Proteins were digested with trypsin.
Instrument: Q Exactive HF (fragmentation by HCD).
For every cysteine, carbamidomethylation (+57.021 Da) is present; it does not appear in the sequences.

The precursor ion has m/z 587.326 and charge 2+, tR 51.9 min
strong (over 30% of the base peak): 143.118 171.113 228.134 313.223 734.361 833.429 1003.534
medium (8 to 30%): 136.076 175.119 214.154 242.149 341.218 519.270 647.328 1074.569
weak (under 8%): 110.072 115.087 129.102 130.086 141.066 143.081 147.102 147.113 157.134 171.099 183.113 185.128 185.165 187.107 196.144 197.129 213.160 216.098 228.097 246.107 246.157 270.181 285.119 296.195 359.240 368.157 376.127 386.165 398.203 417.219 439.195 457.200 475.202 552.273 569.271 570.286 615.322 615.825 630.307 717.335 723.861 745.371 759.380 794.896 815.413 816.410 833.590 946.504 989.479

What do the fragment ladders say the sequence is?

A neutral mass of 1172.637 Da follows from the precursor at m/z 587.326 with charge 2+.

y fragments, read from the C-terminus, starting with one water and one proton (19.018):
y1 175.119: +156.101 = R
y2 246.157: +71.038 = A
y3 359.240: +113.083 = L/I
y4 519.270: +160.030 = C(+57.02)
y5 647.328: +128.058 = Q
y6 734.361: +87.033 = S
y7 833.429: +99.068 = V
y8 946.504: +113.075 = L/I
y9 1003.534: +57.030 = G
y10 1074.569: +71.035 = A
From the last y ion to the whole peptide (MH+): 99.08 = V

b ladder, read from the N-terminal end, beginning with a proton (1.007):
b2 171.113: +170.106 = a gap that fits A + V, or G + L/I (order open)
b3 228.134: +57.021 = G
b4 341.218: +113.084 = L/I
b ion 815.413: +474.195 = a gap that this step does not resolve
Last b ion to MH+ minus water: 340.22 = a gap that this step does not resolve

Assigned peptide VAGIVSQCLAR, theoretical mass 1172.634 Da. Note that the steps do not separate L from I.

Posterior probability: 99%
Fragment assignments:
ion	m/z
a2	143.118
int(LA-CO)	157.134
b2	171.113
y1	175.119
int(LA)	185.128
int(IV-CO)	185.165
int(VS)	187.107
int(IV)	213.160
int(SQ)	216.098
b3	228.134
int(AGI)	242.149
y2	246.157
int(GIV)	270.181
a4	313.223
b4	341.218
y3	359.240
int(SQC)	376.127
y7++	417.219
y4	519.270
y5-NH3	630.307
y5	647.328
y6-NH3	717.335
y6	734.361
b8	815.413
y7-NH3	816.410
y7	833.429
y8	946.504
y9	1003.534
y10	1074.569